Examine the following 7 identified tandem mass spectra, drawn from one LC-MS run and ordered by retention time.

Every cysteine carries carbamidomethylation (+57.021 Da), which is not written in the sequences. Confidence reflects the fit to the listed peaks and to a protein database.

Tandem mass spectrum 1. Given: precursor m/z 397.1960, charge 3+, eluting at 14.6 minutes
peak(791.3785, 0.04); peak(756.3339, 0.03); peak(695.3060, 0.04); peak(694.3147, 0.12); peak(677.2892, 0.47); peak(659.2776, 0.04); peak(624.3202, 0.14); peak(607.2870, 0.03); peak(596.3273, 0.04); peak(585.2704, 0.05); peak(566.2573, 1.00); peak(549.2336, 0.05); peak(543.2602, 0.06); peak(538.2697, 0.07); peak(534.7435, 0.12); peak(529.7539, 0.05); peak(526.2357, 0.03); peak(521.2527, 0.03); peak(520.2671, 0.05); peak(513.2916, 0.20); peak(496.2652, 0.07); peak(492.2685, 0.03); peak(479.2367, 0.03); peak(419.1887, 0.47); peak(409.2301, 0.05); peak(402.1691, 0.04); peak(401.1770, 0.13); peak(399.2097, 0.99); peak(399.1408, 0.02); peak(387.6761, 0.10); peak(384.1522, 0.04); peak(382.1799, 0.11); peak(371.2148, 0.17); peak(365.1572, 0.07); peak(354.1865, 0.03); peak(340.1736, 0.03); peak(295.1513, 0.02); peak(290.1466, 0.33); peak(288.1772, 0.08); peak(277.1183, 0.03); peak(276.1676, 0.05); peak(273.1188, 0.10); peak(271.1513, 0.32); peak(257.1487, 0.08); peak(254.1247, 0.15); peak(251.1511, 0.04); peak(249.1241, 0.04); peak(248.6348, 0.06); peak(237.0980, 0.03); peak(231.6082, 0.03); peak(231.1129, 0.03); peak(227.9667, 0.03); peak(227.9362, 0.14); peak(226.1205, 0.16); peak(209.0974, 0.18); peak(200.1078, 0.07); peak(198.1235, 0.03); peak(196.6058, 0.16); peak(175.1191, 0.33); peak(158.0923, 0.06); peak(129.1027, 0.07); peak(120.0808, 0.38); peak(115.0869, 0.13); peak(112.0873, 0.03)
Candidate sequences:
* NRQPQFEDR [0.99]
Backbone bonds with an ion: 8 of 8
Protein's organism: Heterocephalus glaber
Order not fixed by the main ion series: none
Annotated peaks: y_4 566.2573, b_3 399.2097, y_5-17 677.2892, y_3 419.1887, F immonium 120.0808, y_1 175.1191, y_2 290.1466, b_2 271.1513, a_3 371.2148, internal QP 226.1205, b_2-17 254.1247, b_5 624.3202, y_3-18 401.1770, y_5 694.3147, b_3-17 382.1799, y_6-17^2 387.6761, y_2-17 273.1188, b_4 496.2652, b_3^2 200.1078, y_8^2 538.2697, y_1-17 158.0923, b_4^2 248.6348, y_4-17 549.2336, y_8-17^2 529.7539, a_5 596.3273, internal FE-28 249.1241, R-17 immonium 112.0873, b_4-17 479.2367, internal QP-28 198.1235, internal FE 277.1183

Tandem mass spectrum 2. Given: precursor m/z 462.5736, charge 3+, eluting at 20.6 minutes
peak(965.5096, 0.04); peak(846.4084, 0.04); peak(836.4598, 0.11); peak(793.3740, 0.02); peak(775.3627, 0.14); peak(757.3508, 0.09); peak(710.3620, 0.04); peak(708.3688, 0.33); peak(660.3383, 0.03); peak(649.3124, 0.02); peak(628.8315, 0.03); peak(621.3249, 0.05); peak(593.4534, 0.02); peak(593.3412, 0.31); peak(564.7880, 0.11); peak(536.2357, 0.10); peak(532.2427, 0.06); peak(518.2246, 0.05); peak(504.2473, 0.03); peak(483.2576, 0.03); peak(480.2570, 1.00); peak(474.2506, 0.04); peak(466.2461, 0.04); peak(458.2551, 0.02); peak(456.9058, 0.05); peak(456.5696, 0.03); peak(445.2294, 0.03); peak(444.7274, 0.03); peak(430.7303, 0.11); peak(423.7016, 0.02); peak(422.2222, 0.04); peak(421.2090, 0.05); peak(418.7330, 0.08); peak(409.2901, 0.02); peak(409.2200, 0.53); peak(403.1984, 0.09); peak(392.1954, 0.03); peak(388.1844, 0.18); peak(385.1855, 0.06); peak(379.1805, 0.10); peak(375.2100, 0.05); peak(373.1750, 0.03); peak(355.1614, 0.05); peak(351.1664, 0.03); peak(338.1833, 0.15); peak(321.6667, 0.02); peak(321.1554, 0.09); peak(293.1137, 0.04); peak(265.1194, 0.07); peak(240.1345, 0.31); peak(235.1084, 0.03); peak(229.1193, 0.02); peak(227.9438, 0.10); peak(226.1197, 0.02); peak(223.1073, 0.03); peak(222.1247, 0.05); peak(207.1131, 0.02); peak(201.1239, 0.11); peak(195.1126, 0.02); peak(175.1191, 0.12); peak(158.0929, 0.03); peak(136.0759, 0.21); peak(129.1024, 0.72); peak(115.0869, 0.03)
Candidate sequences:
* EKYEKDIAAYR [0.99]
Backbone bonds with an ion: 10 of 10
Order not fixed by the main ion series: none
Annotated peaks: y_4 480.2570, y_3 409.2200, y_6 708.3688, y_5 593.3412, b_2-18 240.1345, Y immonium 136.0759, b_6-18^2 388.1844, y_2 338.1833, b_6-18 775.3627, y_1 175.1191, y_9^2 564.7880, y_7 836.4598, internal DI-28 201.1239, internal YEKD 536.2357, y_2-17 321.1554, b_3-18 403.1984, y_7^2 418.7330, internal YE-28 265.1194, b_4-18 532.2427, b_3 421.2090, p-18^3+i 456.9058, internal EKD-18 355.1614, internal YE 293.1137, y_8-18^2 474.2506, y_8 965.5096, y_1-17 158.0929, y_3-17 392.1954, b_5-18 660.3383, p-18^3 456.5696, internal EKD 373.1750, y_8^2 483.2576, y_10^2 628.8315, b_7-18^2 444.7274, internal AY 235.1084, internal AY-28 207.1131, b_6 793.3740, internal DI 229.1193

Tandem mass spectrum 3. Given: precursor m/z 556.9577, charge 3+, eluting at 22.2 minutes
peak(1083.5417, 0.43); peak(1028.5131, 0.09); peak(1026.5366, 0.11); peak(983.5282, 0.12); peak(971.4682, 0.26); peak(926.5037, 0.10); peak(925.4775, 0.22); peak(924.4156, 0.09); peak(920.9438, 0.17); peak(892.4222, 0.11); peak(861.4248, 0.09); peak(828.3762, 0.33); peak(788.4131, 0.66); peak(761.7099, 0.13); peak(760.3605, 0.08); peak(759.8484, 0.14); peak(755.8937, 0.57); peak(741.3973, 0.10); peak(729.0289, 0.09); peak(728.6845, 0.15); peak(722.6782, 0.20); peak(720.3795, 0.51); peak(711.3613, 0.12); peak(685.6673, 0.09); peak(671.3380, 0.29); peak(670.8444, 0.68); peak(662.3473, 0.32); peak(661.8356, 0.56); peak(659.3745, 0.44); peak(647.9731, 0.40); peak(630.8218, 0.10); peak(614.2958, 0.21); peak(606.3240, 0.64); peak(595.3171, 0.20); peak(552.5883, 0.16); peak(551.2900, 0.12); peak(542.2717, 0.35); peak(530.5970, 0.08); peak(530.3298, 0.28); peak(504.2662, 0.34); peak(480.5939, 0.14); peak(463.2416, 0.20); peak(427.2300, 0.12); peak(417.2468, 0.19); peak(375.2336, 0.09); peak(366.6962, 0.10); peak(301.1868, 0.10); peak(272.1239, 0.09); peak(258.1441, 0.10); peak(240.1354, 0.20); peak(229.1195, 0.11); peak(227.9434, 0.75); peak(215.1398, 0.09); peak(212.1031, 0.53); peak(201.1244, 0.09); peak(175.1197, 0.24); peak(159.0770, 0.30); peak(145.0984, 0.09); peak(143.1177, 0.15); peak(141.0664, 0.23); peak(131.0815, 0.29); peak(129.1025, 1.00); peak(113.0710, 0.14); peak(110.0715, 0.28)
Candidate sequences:
* GTAVEKGTHEELLER [0.99]
Backbone bonds with an ion: 11 of 14
Protein's organism: Heterocephalus glaber
Order not fixed by the main ion series: G1-T2, G7-T8, L13-E14
Annotated peaks: y_11^2 670.8444, y_6 788.4131, y_10^2 606.3240, y_13^2 755.8937, y_11-18^2 661.8356, b_3-18 212.1031, y_12^2 720.3795, y_5 659.3745, y_9 1083.5417, y_9^2 542.2717, y_13^3 504.2662, b_2 159.0770, a_2 131.0815, y_4 530.3298, H immonium 110.0715, y_1 175.1197, b_2-18 141.0664, y_7 925.4775, y_7^2 463.2416, internal EK-18 240.1354, y_3 417.2468, internal VE 229.1195, internal EK 258.1441, internal VE-28 201.1244

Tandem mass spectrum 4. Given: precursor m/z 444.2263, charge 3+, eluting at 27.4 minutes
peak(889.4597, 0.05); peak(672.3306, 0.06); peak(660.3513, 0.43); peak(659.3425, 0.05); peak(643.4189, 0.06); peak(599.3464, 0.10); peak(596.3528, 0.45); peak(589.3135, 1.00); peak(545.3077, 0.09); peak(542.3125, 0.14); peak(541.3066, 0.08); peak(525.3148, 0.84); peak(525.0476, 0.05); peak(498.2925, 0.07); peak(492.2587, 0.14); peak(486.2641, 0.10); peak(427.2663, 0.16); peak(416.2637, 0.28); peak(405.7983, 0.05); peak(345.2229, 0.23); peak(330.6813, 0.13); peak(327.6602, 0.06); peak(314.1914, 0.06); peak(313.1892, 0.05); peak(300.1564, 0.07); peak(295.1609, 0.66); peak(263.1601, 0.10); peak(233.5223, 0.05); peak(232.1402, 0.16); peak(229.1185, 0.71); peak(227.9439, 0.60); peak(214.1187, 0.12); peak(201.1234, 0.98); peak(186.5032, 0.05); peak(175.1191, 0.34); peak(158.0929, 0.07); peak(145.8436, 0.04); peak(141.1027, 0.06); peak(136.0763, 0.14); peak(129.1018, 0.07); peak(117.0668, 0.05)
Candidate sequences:
* VNVEETGGEALGR [0.99]
Backbone bonds with an ion: 8 of 12
Order not fixed by the main ion series: V1-N2, E4-T6
Annotated peaks: y_1 175.1191, y_4 416.2637, y_3 345.2229, y_2 232.1402, b_2 214.1187, y_5 545.3077, y_1-17 158.0929, b_6 672.3306, y_7 659.3425, b_3 313.1892

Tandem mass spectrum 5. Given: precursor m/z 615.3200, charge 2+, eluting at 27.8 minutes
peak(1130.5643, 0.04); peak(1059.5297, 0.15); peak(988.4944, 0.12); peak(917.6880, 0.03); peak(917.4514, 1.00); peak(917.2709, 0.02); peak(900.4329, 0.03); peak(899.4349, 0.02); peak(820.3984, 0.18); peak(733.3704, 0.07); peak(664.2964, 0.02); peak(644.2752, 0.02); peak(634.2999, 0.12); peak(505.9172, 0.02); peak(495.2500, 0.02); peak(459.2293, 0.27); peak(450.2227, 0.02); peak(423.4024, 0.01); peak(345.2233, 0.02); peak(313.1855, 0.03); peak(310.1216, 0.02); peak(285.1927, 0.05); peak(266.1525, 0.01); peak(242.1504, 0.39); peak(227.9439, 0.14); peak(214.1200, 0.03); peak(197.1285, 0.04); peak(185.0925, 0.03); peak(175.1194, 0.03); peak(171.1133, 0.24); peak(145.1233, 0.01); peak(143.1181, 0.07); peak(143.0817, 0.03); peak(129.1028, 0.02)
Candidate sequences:
* VAAAPSVCEAVR [0.99]
Backbone bonds with an ion: 9 of 11
Order not fixed by the main ion series: C8-E9, A10-V11
Annotated peaks: y_8 917.4514, b_3 242.1504, y_8^2 459.2293, b_2 171.1133, y_7 820.3984, y_10 1059.5297, y_9 988.4944, y_5 634.2999, a_2 143.1181, y_6 733.3704, a_4 285.1927, y_11 1130.5643, y_8-17 900.4329, y_1 175.1194, internal PS 185.0925, b_4 313.1855, internal AAA 214.1200, internal AA 143.0817, y_3 345.2233, internal PSVCEA 644.2752, y_8-18^2 450.2227, y_8-18 899.4349

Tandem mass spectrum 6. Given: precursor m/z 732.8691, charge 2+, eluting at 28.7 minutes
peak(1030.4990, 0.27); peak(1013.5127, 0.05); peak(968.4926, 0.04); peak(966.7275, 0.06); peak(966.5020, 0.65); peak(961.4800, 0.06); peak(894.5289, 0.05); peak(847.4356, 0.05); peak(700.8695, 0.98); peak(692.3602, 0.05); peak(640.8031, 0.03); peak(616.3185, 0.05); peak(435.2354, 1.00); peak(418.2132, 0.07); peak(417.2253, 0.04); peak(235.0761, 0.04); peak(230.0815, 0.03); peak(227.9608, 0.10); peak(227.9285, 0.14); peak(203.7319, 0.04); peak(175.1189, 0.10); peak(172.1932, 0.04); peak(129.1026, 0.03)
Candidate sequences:
* SM[+15.9949]LRGGPLSDPYR [0.90]
Backbone bonds with an ion: 5 of 12
Order not fixed by the main ion series: S1-M2, L3-R4, P7-D10, P11-Y12
Annotated peaks: y_3 435.2354, p-64^2 700.8695, b_10-64 966.5020, b_10 1030.4990, y_1 175.1189, y_3-17 418.2132, y_9 961.4800, y_7 847.4356, y_3-18 417.2253, b_2 235.0761

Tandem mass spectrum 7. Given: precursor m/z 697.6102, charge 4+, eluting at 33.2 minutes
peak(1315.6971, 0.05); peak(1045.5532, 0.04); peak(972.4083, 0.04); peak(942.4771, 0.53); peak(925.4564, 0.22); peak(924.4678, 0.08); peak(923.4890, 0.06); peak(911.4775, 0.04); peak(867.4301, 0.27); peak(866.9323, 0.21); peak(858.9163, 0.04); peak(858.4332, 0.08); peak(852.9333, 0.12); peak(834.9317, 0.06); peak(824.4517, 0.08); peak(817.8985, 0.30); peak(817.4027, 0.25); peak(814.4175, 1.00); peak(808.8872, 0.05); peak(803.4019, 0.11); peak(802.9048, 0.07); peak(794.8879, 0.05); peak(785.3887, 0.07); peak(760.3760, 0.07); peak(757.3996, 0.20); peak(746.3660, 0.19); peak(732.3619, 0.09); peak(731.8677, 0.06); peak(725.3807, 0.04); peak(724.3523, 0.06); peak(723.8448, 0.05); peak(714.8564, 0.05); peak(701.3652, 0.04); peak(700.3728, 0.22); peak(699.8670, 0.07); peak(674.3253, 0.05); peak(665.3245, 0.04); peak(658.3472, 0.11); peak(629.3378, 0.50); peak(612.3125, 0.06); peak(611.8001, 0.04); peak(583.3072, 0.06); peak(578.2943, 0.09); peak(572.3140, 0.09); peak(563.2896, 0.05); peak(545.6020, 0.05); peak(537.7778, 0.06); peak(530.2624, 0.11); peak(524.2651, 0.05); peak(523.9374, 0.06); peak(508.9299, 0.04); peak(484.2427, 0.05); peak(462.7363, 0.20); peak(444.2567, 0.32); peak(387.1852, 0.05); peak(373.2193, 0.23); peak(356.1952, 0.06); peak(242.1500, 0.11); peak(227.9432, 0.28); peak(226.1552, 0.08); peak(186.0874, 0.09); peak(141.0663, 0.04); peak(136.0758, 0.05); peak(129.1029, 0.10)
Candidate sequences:
* AGIPKEEVKEAYM[+15.9949]GNVLQGGAGQAPTR [0.99]
Backbone bonds with an ion: 16 of 26
Order not fixed by the main ion series: A1-I3, P4-E7, K9-Y12, P25-R27
Annotated peaks: y_9 814.4175, y_10 942.4771, y_6 629.3378, y_4 444.2567, b_15^2+i 817.8985, b_16^2+i 867.4301, b_15^2 817.4027, y_3 373.2193, y_10-17 925.4564, y_7 700.3728, b_16^2 866.9323, y_8 757.3996, y_10-18^2 462.7363, b_3 242.1500, b_12^2 658.3472, b_16^3 578.2943, internal QG 186.0874, y_5 572.3140, internal PK 226.1552, b_8 824.4517, y_10-18 924.4678, b_14^2 760.3760, b_13^2 731.8677, y_6-17 612.3125, internal PKEEV 583.3072, y_3-17 356.1952, b_12 1315.6971, b_15-17^2 808.8872, Y immonium 136.0758, internal PKEE 484.2427, internal KEE 387.1852, b_7 725.3807

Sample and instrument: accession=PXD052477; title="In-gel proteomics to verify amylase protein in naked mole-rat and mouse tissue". Species listed for the study: Mus musculus and Heterocephalus glaber. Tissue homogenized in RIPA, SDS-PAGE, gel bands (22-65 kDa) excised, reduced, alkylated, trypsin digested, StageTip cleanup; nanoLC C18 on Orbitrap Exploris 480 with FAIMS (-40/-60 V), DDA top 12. Sample details: extract: in-gel tryptic digest. Protease used: trypsin. Acquisition details: instrument Orbitrap Exploris 480, fragmentation HCD.